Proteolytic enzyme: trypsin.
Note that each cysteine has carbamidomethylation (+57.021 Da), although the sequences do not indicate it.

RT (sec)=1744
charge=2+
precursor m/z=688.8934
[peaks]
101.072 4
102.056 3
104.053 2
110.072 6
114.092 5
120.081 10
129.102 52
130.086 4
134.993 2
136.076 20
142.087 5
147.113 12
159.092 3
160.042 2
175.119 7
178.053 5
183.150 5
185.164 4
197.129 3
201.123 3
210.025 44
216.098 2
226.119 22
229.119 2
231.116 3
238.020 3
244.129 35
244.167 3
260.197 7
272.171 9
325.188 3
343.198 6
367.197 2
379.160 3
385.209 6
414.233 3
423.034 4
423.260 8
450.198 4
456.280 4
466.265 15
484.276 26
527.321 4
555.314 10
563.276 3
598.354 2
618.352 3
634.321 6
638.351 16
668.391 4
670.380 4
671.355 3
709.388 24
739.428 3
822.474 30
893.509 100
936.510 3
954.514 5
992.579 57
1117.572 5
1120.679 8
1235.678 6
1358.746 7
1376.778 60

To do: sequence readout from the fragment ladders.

With a charge of 2+, the precursor at m/z 688.8934 amounts to 1375.772 Da as a neutral molecule.

y ladder, starting at 19.018 for water plus a proton, read from the C-terminus:
y1 147.113: +128.095 = K
y2 260.197: +113.084 = L/I
y3 423.260: +163.063 = Y
y5 638.351: +215.091 = a gap (could be N + T, or Q + S, in either order)
y6 709.388: +71.037 = A
y7 822.474: +113.086 = L/I
y8 893.509: +71.035 = A
y9 992.579: +99.070 = V
y10 1120.679: +128.100 = K
Going from the last y ion to the whole peptide (MH+): 256.10 = tentatively Q + Q

The b-ion series, read from the N-terminus, with a start of 1.007 (one proton):
b1 142.087: +141.080 = V with the terminal +42.01
b3 385.209: +243.122 = a gap (could be D + K, or R + S, in either order)
b4 484.276: +99.067 = V
b5 555.314: +71.038 = A
b7 739.428: +184.114 = a gap (could be A + L/I, in either order)

Given the precursor mass, the b ion at 142.087 and the y ion at 1120.679 break bonds that are 115.02 apart: D

Sequence with mass gaps: (ac)-VDKVALA[215.091]YLK. L is written for L/I.

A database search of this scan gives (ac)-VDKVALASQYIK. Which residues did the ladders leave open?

SQ weighs 215.091, for the gap of 215.091.
Total: 1375.771 Da calculated, 1375.772 Da from the precursor.

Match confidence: 99%
Labelled peaks: 101.072 -> immonium Q, 114.092 -> a1, 129.102 -> y1-H2O, 130.086 -> y1-NH3, 136.076 -> immonium Y, 142.087 -> b1, 147.113 -> y1, 216.098 -> int SQ, 229.119 -> a2, 244.129 -> int DK, 260.197 -> y2, 343.198 -> int DKV, 367.197 -> b3-H2O, 379.160 -> int SQY, 385.209 -> b3, 414.233 -> int DKVA, 423.260 -> y3, 450.198 -> int ASQY, 456.280 -> a4, 466.265 -> b4-H2O, 484.276 -> b4, 527.321 -> a5, 555.314 -> b5, 618.352 -> y11++, 638.351 -> y5, 709.388 -> y6, 739.428 -> b7, 822.474 -> y7, 893.509 -> y8, 936.510 -> b9-H2O, 992.579 -> y9, 1120.679 -> y10, 1376.778 -> precursor